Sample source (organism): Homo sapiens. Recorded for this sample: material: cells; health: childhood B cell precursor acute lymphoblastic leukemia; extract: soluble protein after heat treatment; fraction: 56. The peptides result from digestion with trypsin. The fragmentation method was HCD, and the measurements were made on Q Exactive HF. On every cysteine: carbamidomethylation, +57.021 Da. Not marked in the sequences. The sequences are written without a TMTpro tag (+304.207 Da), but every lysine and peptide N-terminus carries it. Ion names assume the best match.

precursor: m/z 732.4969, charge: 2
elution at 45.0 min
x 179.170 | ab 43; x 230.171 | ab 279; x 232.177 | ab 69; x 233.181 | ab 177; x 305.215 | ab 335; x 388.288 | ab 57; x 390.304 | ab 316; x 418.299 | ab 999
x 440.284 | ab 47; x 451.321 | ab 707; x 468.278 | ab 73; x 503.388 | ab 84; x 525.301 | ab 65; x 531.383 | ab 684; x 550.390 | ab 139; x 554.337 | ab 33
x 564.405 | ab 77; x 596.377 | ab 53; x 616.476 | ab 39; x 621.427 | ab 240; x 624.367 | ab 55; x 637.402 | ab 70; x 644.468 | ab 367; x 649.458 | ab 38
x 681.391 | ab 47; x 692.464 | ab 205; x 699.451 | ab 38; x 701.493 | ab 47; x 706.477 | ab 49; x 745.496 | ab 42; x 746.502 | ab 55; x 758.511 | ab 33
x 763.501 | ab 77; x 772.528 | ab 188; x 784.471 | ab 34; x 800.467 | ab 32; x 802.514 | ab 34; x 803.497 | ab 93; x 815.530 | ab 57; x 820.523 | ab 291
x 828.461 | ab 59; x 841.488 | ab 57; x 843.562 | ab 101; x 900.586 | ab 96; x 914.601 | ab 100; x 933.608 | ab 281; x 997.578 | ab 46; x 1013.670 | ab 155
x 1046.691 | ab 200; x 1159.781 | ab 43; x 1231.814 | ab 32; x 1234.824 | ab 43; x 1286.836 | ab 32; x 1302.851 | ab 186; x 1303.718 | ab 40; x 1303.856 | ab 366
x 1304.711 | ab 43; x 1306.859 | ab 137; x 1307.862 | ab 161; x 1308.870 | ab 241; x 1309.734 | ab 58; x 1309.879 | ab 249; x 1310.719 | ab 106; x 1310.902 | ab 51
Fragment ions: y1 +K at 451.321; y2 +I at 564.405; y3 +G at 621.427; y4 +A at 692.464; y5 +Q at 820.523; y6 +I at 933.608; y7 +I at 1046.691; b1 +L at 418.299; b2 +I at 531.383; b3 +I at 644.468; b4 +Q at 772.528; b5 +A at 843.562; b6 +G at 900.586; b7 +I at 1013.670; y5-NH3 at 803.497; a1 at 390.304; a2 at 503.388; a3 at 616.476; whole tag at 305.215
Proposed peptide: LIIQAGIK, very high, 99%
Formula: C56[13C]14H124N12[15N]4O16; Theoretical neutral mass: 1462.9732 Da; Error: +4.1 ppm; Backbone bonds with an ion: 7 of 7; From protein: Deoxycytidylate deaminase (DCTD, P32321); Order taken from the database: none